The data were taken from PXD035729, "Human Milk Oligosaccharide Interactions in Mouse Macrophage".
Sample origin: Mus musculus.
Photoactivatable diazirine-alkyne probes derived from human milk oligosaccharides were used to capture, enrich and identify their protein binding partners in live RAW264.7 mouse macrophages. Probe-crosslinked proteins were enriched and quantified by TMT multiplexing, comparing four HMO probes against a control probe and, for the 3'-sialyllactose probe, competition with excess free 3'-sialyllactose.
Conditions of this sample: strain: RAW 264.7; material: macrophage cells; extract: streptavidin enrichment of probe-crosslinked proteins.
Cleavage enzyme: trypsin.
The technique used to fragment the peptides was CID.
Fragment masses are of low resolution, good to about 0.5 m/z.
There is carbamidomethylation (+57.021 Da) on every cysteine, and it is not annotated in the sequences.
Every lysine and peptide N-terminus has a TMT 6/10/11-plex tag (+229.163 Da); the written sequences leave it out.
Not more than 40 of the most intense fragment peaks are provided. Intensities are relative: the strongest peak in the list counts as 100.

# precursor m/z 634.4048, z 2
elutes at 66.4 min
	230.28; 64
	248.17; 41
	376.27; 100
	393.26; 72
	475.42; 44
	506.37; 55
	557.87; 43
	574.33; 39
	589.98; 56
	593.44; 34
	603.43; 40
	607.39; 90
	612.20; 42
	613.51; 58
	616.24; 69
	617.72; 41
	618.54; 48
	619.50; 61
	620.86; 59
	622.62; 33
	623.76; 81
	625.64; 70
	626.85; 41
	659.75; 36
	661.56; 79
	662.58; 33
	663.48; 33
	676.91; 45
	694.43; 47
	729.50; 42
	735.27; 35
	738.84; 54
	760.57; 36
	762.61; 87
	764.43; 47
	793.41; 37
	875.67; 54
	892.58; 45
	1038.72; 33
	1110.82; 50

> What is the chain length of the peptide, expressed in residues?
Residue count: 7.

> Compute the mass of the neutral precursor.
A neutral mass of 1266.795 Da follows from (m/z − 1.00728) × 2.

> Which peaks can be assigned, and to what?
376.27 y(1); 607.39 b(3); 762.61 y(5); 661.56 y(4); 393.26 b(1); 625.64 precursor-H2O(2+); 506.37 b(2); 875.67 y(6); 694.43 b(4); 892.58 b(6); 475.42 y(2); 574.33 y(3); 793.41 b(5); 662.58 y(4) M+1

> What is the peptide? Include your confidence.
YLTSVVK
How sure: 0.99
Could also be: none

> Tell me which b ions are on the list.
b1, b2, b3, b4, b5 and b6.